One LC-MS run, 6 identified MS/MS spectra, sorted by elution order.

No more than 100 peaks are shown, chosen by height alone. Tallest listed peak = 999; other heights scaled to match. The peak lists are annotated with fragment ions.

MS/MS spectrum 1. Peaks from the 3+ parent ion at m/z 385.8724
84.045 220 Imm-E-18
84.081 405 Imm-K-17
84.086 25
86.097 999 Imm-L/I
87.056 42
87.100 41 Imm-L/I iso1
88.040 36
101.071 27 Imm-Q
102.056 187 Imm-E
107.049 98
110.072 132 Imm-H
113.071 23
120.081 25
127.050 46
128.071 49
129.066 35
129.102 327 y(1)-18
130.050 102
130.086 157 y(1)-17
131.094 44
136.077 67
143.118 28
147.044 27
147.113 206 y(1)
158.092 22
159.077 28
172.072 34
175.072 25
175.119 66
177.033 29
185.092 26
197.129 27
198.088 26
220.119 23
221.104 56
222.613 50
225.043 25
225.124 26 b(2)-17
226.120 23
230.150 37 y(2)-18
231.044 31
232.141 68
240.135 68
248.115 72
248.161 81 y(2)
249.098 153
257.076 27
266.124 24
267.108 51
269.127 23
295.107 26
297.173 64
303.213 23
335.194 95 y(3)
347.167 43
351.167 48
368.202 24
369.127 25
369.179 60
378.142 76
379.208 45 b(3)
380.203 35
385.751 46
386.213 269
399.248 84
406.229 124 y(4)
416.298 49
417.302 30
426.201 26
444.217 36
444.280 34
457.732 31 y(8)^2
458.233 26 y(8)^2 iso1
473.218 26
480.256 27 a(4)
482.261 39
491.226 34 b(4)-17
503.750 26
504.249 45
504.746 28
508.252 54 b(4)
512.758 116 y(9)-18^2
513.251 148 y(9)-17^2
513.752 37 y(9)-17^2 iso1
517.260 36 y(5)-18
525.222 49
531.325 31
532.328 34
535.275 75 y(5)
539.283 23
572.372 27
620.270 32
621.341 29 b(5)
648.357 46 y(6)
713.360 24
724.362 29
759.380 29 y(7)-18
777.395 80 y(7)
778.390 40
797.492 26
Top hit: IQHELEASTK
Posterior probability: 99%
Elemental formula: C49H82N14O18

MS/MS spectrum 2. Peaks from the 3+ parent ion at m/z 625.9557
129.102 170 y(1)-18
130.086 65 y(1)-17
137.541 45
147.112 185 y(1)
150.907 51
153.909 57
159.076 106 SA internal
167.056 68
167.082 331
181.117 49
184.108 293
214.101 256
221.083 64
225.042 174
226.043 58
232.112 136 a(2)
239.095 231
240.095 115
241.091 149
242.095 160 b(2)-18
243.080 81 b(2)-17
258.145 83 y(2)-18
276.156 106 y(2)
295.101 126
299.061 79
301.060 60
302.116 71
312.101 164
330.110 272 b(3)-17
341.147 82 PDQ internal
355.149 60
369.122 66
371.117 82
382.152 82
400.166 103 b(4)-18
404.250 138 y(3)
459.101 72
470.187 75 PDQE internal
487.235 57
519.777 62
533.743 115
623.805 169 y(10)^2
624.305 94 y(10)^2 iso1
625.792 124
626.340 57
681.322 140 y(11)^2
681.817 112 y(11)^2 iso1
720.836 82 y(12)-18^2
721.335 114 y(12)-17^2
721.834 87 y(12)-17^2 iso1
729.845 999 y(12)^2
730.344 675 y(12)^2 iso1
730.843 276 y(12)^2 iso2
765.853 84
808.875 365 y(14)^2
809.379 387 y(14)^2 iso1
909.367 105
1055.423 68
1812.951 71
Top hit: QMSAPDQEAERNDKEK
Posterior probability: 90%
Elemental formula: C74H122N24O31S

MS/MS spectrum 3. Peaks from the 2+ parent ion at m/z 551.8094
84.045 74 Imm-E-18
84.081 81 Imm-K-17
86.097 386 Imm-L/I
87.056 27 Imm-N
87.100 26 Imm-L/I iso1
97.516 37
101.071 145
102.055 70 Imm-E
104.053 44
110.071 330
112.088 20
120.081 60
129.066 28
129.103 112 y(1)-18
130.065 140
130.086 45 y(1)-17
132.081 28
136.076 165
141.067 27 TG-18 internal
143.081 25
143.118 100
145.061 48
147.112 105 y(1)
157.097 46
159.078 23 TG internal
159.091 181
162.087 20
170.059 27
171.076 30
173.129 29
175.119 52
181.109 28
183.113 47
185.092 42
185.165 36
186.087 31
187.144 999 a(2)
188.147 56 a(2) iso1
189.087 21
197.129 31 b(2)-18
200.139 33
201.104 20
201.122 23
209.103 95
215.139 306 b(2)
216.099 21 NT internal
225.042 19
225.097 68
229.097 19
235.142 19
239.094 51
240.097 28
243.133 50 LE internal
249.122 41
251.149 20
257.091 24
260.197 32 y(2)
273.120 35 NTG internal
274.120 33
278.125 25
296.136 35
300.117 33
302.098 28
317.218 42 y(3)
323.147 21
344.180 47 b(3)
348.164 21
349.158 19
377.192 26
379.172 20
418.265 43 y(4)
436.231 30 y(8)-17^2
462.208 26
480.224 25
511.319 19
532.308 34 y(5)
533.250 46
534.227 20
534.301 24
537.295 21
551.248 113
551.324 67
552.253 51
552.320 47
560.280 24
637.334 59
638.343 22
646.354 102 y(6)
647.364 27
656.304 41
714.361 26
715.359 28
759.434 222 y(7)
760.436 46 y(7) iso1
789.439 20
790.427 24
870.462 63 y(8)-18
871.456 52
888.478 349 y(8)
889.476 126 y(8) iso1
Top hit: TLELNNTGLK
Posterior probability: 99%
Elemental formula: C47H83N13O17

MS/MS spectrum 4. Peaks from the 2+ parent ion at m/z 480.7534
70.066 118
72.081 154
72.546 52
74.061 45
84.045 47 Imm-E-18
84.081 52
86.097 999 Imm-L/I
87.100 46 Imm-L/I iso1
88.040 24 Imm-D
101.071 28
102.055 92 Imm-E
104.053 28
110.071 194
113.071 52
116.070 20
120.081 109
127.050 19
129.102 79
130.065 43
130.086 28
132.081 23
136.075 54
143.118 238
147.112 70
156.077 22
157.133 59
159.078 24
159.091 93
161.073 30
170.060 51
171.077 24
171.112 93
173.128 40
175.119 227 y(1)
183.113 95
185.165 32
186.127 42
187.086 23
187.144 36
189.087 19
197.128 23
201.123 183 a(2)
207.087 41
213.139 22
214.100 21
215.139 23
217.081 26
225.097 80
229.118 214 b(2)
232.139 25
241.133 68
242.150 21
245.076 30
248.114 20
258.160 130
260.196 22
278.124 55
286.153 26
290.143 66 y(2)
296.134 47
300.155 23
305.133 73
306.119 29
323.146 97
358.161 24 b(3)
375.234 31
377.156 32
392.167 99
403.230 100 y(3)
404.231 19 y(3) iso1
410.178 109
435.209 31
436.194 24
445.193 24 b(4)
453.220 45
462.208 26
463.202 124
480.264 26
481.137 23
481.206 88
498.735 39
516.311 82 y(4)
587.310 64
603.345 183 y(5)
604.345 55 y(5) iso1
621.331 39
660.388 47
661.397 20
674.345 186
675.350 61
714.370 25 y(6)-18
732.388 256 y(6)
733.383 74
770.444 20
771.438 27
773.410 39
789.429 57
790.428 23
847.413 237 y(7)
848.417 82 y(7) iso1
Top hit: LDESLIDR
Posterior probability: 99%
Elemental formula: C40H69N11O16

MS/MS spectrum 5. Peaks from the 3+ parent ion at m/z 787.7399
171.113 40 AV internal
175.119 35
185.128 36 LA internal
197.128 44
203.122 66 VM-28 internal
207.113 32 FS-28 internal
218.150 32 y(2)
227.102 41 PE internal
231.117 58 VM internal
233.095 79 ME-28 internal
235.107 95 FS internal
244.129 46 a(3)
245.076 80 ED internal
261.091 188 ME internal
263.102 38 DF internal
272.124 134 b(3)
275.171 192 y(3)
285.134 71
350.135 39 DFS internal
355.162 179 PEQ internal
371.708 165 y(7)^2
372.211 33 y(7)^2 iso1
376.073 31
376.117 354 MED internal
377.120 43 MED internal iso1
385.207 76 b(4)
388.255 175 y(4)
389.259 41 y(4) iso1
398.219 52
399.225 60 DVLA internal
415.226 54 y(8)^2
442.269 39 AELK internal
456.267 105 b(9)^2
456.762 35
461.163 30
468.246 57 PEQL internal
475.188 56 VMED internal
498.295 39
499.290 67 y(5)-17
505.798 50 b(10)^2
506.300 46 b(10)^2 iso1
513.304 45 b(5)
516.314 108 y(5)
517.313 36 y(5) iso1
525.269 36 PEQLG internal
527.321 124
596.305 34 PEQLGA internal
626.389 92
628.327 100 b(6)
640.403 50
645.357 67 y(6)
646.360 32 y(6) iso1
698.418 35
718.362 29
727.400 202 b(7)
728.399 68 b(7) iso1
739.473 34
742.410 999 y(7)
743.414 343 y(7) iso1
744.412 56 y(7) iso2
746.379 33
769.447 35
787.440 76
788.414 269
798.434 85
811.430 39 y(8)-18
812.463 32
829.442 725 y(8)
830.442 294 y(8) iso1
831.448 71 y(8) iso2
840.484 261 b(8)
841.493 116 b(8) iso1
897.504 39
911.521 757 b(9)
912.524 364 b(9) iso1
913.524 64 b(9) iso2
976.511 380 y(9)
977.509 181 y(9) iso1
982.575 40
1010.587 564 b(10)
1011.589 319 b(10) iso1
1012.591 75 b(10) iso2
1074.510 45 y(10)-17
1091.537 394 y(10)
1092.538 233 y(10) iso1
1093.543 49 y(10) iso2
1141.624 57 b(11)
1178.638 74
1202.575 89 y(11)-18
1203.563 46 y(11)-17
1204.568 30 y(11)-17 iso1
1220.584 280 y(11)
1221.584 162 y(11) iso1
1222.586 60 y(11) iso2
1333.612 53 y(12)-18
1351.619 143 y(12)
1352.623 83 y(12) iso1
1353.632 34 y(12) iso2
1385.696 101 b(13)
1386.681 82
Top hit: AAELKDVLAVMEDFSPEQLGAK
Posterior probability: 99%
Elemental formula: C104H169N25O35S

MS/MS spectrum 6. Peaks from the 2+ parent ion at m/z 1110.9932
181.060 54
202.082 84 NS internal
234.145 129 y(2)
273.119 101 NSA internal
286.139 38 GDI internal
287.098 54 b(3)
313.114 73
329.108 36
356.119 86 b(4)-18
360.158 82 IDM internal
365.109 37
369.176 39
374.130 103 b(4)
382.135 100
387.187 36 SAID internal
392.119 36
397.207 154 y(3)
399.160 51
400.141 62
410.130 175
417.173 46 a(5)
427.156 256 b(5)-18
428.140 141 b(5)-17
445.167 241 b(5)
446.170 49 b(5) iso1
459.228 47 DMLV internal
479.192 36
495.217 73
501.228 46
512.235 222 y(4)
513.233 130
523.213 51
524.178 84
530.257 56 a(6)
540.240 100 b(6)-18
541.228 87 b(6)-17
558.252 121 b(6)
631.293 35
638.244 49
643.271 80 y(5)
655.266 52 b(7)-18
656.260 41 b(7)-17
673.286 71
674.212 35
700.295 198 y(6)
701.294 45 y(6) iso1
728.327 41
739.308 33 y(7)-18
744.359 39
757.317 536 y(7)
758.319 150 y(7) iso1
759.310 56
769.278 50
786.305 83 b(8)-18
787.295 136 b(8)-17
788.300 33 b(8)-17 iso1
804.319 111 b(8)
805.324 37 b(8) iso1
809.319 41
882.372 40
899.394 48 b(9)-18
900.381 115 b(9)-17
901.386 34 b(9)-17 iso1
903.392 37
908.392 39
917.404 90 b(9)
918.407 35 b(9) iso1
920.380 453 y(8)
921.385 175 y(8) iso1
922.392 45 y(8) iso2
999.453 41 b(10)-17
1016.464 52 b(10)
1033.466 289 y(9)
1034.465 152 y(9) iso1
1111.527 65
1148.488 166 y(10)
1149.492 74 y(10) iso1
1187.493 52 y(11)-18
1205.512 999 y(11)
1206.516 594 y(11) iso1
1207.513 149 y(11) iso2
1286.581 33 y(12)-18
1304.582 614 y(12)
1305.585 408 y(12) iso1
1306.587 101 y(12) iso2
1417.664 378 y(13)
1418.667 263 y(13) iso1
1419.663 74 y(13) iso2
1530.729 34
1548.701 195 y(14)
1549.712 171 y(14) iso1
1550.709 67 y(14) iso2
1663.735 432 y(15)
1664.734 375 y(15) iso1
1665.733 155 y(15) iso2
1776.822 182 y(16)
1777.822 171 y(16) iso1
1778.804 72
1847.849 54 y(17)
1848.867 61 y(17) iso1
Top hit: GDNSAIDMLVGDIYGGMDYSK
Posterior probability: 99%
Elemental formula: C94H145N23O35S2

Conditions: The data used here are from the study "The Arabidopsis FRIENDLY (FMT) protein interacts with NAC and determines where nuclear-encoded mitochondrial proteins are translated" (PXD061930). The sample is from Arabidopsis thaliana. The study asks which proteins are near the Arabidopsis FRIENDLY (FMT) protein during translation, using TurboID proximity labelling. Seedlings expressing Turbo-FMT or the Turbo-YFP control were labelled with biotin, with or without prior cycloheximide to block translation. Biotinylated proteins were purified and identified by LC-MS/MS. The sample: material: seedlings; time: 8 days growth, 6 h biotin labelling; medium: liquid medium; extract: streptavidin-purified biotinylated proteins, on-bead trypsin digest. The proteins had been digested by trypsin. Data were collected on Q Exactive Plus.